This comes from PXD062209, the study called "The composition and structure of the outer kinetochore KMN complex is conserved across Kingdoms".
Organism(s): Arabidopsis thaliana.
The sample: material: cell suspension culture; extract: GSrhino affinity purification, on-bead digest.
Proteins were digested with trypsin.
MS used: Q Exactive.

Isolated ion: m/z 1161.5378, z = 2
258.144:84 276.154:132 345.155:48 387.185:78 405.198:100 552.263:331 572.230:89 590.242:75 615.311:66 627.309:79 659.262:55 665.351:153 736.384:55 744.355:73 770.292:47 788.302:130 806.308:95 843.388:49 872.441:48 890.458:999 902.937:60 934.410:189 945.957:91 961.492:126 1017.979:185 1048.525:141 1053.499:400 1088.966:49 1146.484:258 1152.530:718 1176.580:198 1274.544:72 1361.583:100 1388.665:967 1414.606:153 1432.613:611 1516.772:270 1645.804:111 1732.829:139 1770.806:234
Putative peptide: SEAGSSASEKPDQSAPGALFEEK - firm
Modified residues: none
Mass error: -2.1 ppm
Backbone bonds with an ion: 16 of 22
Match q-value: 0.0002
Measured neutral mass: 2321.061 Da
Order taken from the database: S1-E2, G4-S5, S6-A7, P11-D12, P16-G17, E22-K23
Peaks accounted for:
m/z 276.154: y2 +EK
m/z 405.198: y3 +E
m/z 552.263: y4 +F
m/z 665.351: y5 +L
m/z 736.384: y6 +A
m/z 890.458: y8 +PG
m/z 961.492: y9 +A
m/z 1048.525: y10 +S
m/z 1176.580: y11 +Q
m/z 1388.665: y13 +PD
m/z 1516.772: y14 +K
m/z 1645.804: y15 +E
m/z 1732.829: y16 +S
m/z 945.957: y18^2+ +SA
m/z 1017.979: y20^2+ +GS
m/z 1053.499: y21^2+ +A
m/z 590.242: b7
m/z 806.308: b9 +SE
m/z 934.410: b10 +K
m/z 1146.484: b12 +PD
m/z 1274.544: b13 +Q
m/z 1361.583: b14 +S
m/z 1432.613: b15 +A
m/z 1770.806: b19
m/z 258.144: y2-H2O
m/z 387.185: y3-H2O
m/z 872.441: y8-H2O
m/z 572.230: b7-H2O
m/z 659.262: b8-H2O
m/z 788.302: b9-H2O
m/z 1414.606: b15-H2O
m/z 1152.530: prec-H2O^2+
m/z 615.311: int PGALFE